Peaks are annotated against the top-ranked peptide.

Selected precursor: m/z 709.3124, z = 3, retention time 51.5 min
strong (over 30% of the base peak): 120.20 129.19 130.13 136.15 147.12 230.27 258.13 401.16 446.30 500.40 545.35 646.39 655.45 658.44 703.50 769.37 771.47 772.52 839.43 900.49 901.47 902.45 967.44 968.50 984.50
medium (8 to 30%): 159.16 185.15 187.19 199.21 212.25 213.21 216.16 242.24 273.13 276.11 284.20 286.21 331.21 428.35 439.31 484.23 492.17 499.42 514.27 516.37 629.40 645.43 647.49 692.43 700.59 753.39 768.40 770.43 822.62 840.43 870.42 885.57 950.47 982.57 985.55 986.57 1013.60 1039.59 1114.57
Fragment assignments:
ion	m/z
y1-H2O	129.19
b3	401.16
b7	900.49
y6	769.37
imm. Y	136.15
y8	984.50
b6	771.47
b7 M+1	901.47
p-H2O+++	703.50
y5	655.45
y1	147.12
y7	870.42
y3	439.31
b4	514.27
b6-H2O	753.39
y8 M+1	985.55
y6 M+1	770.43
b8	1013.60
y2	276.11
b2	273.13
Rank 1: C[+39.9949]EQIKEELENTNSEYEK, 75%
Measured neutral mass: 2124.915 Da

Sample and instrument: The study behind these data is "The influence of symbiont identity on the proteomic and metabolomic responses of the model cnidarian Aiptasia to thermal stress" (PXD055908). Source species: Exaiptasia diaphana. Sample conditions: material: host tissue fraction (symbionts removed). Proteolysis was carried out with trypsin. The instrument in this experiment was Orbitrap Fusion Lumos; ions were fragmented by HCD. Fragment masses are of low resolution, good to about 0.5 m/z.